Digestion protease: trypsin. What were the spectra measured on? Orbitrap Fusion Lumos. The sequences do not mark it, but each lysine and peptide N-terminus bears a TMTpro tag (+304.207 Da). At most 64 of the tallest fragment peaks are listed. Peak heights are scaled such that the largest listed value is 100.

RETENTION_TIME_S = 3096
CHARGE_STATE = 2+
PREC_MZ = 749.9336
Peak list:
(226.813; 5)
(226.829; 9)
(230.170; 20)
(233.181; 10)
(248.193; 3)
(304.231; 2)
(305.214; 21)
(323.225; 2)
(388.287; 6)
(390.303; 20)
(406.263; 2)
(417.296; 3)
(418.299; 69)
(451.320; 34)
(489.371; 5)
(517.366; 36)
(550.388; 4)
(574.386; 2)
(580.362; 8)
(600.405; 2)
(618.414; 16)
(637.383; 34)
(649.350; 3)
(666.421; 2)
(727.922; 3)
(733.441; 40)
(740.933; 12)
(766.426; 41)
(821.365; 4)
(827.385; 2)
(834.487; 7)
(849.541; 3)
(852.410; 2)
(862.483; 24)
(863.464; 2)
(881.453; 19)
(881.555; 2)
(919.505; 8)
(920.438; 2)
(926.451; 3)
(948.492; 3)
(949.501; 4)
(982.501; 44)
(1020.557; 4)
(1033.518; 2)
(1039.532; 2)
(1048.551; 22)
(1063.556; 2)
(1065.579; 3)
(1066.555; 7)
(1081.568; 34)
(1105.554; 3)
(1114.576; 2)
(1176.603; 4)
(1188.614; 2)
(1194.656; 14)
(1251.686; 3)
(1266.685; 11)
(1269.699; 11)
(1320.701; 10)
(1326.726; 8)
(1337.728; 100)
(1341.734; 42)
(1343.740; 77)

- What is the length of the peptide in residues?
  Peptide length = 8 residues.

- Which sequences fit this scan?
  LVTDEGEK
Confidence in the match: confident

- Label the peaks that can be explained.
  tag ion 305.214, a1 390.303, b1 418.299, y1 451.320, a2 489.371, b2 517.366, y2 580.362, b3-H2O 600.405, b3 618.414, y3 637.383, b4 733.441, precursor-H2O 2+ 740.933, y4 766.426, a5 834.487, b5 862.483, y5 881.453, b6 919.505, y6 982.501, a7 1020.557, b7 1048.551, y7-H2O 1063.556, y7 1081.568

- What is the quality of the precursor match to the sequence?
  Referenced to the computed m/z of 749.9341, the error is -0.6 ppm.